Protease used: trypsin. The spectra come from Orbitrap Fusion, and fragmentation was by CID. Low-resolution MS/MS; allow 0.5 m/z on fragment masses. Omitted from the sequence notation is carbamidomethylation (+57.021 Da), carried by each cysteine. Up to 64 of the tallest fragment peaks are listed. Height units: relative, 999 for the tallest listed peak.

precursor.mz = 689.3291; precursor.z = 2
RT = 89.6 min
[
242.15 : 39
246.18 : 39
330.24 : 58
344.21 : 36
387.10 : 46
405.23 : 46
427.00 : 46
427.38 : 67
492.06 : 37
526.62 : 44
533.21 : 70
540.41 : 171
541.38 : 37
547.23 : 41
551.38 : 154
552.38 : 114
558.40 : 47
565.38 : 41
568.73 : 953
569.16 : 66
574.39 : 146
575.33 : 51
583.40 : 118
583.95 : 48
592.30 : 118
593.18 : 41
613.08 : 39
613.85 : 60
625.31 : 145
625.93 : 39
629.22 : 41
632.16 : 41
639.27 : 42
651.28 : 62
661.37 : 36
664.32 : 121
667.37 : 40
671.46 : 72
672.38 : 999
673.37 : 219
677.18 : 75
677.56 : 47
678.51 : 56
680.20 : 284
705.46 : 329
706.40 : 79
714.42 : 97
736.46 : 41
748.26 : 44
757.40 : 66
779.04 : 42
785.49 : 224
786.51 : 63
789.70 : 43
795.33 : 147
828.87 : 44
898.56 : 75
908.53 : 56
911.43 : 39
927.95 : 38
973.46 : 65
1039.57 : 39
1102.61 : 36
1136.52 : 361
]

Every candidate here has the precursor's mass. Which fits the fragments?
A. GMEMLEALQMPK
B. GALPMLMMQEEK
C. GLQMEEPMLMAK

GALPMLMMQEEK, labeled B.

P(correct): 0.99
Peak assignments: 242.15: b3; 405.23: y3; 533.21: y4; 565.38: b6-H2O; 568.73: y9++; 583.40: b6; 625.31: y10++; 664.32: y5; 680.20: precursor-H2O++; 714.42: b7; 795.33: y6; 908.53: y7; 973.46: b9; 1039.57: y8; 1102.61: b10; 1136.52: y9